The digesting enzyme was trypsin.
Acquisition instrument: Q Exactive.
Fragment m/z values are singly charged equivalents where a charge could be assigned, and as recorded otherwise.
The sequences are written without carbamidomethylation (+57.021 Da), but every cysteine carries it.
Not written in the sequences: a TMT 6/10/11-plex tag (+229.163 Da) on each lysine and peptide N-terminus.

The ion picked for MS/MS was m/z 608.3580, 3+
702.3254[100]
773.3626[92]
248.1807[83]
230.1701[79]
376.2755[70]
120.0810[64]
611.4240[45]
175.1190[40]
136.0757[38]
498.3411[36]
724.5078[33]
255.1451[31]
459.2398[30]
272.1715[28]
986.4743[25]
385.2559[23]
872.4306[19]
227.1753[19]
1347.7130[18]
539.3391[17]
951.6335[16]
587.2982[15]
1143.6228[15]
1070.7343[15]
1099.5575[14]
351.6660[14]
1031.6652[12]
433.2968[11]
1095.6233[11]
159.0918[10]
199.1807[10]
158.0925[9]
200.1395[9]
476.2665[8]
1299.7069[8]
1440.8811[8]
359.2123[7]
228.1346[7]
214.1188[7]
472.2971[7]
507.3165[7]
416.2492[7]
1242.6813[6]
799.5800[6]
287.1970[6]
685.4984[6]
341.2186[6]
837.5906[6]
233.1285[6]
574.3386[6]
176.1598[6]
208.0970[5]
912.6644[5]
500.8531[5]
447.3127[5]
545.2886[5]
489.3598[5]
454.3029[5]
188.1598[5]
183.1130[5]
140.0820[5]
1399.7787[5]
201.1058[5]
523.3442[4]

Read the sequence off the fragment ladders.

The precursor ion (m/z 608.3580, charge 3+) has a neutral mass of 1822.052 Da.

y series, reading in from the C-terminus, initial value water plus a proton (19.018):
y1 175.1190: +156.1012 = R
y2 272.1715: +97.0525 = P
y3 385.2559: +113.0844 = L/I
y4 498.3411: +113.0852 = L/I
y5 611.4240: +113.0829 = L/I
y6 724.5078: +113.0838 = L/I
y7 837.5906: +113.0828 = L/I
y8 951.6335: +114.0429 = N
From the final y ion to the full peptide (MH+): 871.43 = an unread stretch

b series, reading in from the N-terminus, initial value a proton (1.007):
b(n) 459.2398: +458.2325 = possibly D + N, after taking off the terminal +229.16 (order not shown)
b(n) 587.2982: +128.0584 = Q
b(n) 702.3254: +115.0272 = D
b(n) 773.3626: +71.0372 = A
b(n) 872.4306: +99.0680 = V
b(n) 986.4743: +114.0437 = N
b(n) 1099.5575: +113.0832 = L/I

That gives [458.2325 Da]QDAVNLLLLLPR; these steps do not settle the rest. Any L could be I.

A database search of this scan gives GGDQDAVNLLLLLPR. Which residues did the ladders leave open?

[TMT6plex]-GGD accounts for the 458.2325 gap (calc. 458.233).
Peptide mass: 1822.052 Da (calculated).

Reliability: 99%
What each peak is: 702.3254 = b5; 773.3626 = b6; 230.1701 = intact tag; 611.4240 = y5; 175.1190 = y1; 498.3411 = y4; 724.5078 = y6; 255.1451 = y2-17; 459.2398 = b3; 272.1715 = y2; 986.4743 = b8; 385.2559 = y3; 872.4306 = b7; 227.1753 = LL internal; 951.6335 = y8; 587.2982 = b4; 1099.5575 = b9; 199.1807 = LL-28 internal; 158.0925 = y1-17; 200.1395 = NL-28 internal; 228.1346 = NL internal; 214.1188 = VN internal; 341.2186 = NLL internal; 837.5906 = y7; 454.3029 = NLLL internal